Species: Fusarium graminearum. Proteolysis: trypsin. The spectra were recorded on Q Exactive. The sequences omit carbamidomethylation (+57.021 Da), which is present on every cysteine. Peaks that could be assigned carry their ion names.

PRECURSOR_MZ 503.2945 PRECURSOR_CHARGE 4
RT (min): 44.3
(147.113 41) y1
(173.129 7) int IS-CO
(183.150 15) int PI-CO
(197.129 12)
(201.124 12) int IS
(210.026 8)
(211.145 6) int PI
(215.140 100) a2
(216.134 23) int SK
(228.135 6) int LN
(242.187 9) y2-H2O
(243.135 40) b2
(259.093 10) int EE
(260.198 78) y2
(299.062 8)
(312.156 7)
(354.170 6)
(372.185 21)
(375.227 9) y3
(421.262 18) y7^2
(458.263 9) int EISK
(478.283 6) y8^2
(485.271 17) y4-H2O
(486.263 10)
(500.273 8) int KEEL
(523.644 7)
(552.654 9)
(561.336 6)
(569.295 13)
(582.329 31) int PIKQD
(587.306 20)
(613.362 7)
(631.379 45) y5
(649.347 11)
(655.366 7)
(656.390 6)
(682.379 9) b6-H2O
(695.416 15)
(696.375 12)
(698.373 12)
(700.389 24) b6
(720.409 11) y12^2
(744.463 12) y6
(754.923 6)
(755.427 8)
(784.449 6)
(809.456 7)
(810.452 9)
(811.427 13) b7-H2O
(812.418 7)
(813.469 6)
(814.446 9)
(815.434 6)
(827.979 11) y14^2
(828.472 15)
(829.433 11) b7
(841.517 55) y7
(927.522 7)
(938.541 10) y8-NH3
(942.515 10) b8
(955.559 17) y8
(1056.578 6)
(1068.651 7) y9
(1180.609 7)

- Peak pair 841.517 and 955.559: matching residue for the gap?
  Peak-to-peak difference 114.042; matches asparagine (N), residue mass 114.043.

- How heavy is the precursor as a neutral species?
  2009.149 Da, which is the difference m/z − 1.00728 multiplied by 4.

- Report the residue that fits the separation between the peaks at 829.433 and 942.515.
  Observed difference: 113.082. Matching residue: leucine or isoleucine (L/I). Residue mass: 113.084.

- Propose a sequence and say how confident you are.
  - LEISKEELLNPIKQDIK (very strong, 99%)

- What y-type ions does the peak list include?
  y1, y2, y3, y5, y6, y7, y8, y9, y12 and y14.

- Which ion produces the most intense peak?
  What appears at m/z 215.140 is a2, namely the first 2 residues (LE), charge 1+, minus CO.

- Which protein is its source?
  Inorganic pyrophosphatase (FGRAMPH1_01T01267, A0A1C3YI53, Gibberella zeae), residues 167 to 183 (not unique: other genes encoding it, 1).